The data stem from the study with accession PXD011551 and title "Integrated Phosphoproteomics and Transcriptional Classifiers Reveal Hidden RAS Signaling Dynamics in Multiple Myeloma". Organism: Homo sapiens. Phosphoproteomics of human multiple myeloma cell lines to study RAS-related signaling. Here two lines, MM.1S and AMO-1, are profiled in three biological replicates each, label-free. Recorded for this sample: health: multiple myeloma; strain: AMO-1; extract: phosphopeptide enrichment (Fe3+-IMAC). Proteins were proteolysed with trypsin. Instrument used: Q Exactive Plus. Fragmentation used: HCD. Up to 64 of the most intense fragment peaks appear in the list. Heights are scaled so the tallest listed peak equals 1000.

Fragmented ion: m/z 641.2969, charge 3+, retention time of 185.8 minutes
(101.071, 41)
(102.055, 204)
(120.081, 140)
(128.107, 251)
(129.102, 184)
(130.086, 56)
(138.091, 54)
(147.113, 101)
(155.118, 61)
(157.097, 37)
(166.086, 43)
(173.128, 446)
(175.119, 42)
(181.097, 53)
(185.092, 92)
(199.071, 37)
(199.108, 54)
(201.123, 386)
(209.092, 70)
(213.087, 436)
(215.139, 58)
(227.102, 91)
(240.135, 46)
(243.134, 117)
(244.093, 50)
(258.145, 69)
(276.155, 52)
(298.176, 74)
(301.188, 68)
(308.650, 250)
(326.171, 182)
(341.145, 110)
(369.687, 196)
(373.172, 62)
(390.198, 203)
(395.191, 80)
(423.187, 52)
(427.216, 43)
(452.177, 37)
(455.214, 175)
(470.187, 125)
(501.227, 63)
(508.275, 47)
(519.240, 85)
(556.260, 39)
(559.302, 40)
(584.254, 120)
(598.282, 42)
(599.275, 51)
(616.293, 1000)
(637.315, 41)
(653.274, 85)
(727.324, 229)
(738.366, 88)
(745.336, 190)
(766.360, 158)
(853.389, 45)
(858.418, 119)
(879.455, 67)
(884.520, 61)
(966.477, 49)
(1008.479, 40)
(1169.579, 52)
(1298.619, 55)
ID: VTPDIEES(ph)LLEPENEK - tentative, 55%; alternatively VT(ph)PDIEESLLEPENEK - tentative, 45%
Observed mass: 1920.869 Da
Peak annotations (first sequence): 616.293 y5; 173.128 a2; 213.087 internal PD; 201.123 b2; 308.650 y5++; 727.324 y6-H2O; 102.055 immonium E; 390.198 y3; 745.336 y6; 129.102 y1-H2O; 326.171 internal PDI; 455.214 internal PDIE; 766.360 b7-H2O; 470.187 internal EPEN; 584.254 internal PDIEE; 858.418 y7; 243.134 internal IE; 341.145 internal PEN; 147.113 y1; 185.092 internal PD-CO; 227.102 internal EP; 519.240 y4; 395.191 b4-H2O; 298.176 b3; 209.092 internal EP-H2O; 258.145 y2-H2O; 501.227 y4-H2O; 373.172 y6++; 215.139 internal IE-CO; 130.086 y1-NH3; 1298.619 y11-H3PO4; 199.108 internal TP; 181.097 internal TP-H2O; 276.155 y2; 244.093 internal EN; 966.477 b9-H3PO4; 508.275 b5-H2O; 853.389 b8-H3PO4; 427.216 internal TPDI; 598.282 y5-H2O; 637.315 b6-H2O